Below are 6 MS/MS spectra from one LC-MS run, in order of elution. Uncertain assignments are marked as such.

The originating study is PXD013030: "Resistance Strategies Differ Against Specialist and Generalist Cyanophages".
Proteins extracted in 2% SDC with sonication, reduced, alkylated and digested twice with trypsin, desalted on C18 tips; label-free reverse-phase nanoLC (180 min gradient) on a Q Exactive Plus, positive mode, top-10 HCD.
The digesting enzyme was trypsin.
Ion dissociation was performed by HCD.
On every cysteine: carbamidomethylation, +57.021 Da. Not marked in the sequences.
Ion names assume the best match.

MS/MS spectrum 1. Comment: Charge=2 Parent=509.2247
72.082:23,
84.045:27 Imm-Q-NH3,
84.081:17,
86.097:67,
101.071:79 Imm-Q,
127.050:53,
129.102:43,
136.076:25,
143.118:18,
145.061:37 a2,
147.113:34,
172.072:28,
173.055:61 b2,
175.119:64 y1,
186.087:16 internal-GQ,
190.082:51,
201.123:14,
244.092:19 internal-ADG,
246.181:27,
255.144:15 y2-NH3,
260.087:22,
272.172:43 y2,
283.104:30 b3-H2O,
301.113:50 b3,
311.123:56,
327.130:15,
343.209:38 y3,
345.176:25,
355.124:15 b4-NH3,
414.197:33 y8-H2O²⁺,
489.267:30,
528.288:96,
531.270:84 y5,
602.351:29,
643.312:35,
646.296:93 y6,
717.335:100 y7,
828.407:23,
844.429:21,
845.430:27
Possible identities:
* N[+0.9840]GQADGMAPR | fairly high
Residues whose order the peaks leave open: N1-G2, G6-M7

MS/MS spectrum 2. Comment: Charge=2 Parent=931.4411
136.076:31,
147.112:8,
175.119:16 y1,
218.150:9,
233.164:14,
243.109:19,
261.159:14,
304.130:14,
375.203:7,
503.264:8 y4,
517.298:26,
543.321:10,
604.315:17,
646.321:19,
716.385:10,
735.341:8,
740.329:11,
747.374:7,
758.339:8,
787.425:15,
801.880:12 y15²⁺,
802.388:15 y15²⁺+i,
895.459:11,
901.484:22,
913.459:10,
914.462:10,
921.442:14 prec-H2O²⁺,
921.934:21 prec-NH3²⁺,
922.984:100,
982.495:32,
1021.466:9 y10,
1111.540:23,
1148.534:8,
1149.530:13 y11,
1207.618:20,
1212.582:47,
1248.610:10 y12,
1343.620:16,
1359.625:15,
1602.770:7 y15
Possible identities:
* QEPAWVQTTGSGDVNN[+0.9840]R at M+2 | low

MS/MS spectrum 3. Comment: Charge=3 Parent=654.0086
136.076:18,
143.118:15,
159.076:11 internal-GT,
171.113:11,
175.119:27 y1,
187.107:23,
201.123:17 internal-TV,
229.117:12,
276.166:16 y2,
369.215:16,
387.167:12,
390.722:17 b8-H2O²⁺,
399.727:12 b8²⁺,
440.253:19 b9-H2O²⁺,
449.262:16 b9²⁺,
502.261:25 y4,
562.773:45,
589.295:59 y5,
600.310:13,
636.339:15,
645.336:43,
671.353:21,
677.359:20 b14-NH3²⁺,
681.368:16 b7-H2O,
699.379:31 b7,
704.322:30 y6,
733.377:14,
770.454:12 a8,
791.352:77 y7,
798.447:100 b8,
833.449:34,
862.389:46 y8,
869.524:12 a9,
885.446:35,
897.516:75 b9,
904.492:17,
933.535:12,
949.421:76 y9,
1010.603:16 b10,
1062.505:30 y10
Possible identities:
* LRAEAGTVVLSASDSPETR at M+1 | high
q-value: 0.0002; Residues whose order the peaks leave open: L1-T7, P16-E17

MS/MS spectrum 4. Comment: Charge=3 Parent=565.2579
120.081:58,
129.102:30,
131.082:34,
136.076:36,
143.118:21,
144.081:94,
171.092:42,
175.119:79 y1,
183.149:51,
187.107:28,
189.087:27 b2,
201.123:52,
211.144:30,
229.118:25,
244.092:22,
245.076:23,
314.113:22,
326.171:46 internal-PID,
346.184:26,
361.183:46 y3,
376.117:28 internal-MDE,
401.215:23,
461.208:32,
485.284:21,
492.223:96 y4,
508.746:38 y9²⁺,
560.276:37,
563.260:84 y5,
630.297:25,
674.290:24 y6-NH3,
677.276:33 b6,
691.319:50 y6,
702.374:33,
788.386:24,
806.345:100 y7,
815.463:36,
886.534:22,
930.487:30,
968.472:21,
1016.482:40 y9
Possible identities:
* STMDELPIDQAMADR at M+1 | high
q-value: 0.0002; Residues whose order the peaks leave open: S1-T2, M3-L6, P7-I8, A13-D14

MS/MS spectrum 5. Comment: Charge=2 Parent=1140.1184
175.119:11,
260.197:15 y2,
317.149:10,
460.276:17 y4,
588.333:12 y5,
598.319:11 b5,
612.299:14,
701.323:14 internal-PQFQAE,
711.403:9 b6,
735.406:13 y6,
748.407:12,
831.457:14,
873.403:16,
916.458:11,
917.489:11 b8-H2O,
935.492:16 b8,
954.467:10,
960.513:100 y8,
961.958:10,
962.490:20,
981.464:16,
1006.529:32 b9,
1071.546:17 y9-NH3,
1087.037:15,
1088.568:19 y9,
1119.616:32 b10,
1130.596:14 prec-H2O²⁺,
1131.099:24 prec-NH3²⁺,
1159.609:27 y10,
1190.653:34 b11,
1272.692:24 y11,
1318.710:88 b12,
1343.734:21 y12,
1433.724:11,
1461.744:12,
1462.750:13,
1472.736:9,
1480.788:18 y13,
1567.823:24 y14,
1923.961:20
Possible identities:
* VLEQQLSHALAQPQFQAELK at M+1 | high
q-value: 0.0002; Residues whose order the peaks leave open: V1-Q5, P13-Q14, A17-E18, L19-K20

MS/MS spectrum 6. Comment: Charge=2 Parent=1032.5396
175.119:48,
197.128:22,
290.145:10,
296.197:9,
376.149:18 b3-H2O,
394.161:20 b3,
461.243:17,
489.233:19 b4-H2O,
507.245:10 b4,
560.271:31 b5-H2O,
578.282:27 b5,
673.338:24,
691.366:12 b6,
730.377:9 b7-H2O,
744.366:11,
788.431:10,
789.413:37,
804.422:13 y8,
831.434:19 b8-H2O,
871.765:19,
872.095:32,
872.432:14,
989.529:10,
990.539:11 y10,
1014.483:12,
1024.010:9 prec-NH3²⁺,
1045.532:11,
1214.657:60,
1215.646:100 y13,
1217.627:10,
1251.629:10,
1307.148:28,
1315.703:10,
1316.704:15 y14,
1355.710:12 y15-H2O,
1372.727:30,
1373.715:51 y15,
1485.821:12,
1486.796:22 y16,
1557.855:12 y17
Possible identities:
* ETYLALGTPGASVAAGVN[+0.9840]LMK | low